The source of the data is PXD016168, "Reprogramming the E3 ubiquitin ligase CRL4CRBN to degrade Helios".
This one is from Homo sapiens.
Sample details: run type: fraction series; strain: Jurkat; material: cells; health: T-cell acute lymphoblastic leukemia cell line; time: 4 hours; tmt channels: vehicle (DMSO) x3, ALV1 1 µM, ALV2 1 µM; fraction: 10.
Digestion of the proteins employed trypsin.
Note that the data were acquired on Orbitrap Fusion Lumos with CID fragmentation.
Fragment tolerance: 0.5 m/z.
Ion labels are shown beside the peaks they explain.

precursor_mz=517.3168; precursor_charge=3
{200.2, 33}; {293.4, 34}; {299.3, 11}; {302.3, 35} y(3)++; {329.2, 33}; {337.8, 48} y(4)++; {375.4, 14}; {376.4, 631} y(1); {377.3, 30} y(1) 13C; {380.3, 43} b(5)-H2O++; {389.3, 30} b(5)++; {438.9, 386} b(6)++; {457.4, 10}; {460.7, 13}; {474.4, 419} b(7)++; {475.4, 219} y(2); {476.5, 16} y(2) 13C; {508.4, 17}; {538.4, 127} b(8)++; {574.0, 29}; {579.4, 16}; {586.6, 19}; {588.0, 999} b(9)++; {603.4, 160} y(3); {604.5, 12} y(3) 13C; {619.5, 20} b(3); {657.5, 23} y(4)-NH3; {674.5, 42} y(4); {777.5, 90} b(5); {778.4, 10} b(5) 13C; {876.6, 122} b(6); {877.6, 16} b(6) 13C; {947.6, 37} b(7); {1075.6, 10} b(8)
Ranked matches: {"(+229.16)-EFISAVAQVK(+229.16)": 0.99}
Theoretical neutral mass: 1548.9281 Da; Bond coverage: 6 of 9; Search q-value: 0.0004; Protein match: Protein furry homolog-like (FRYL, O94915); Protein positions: 2916-2925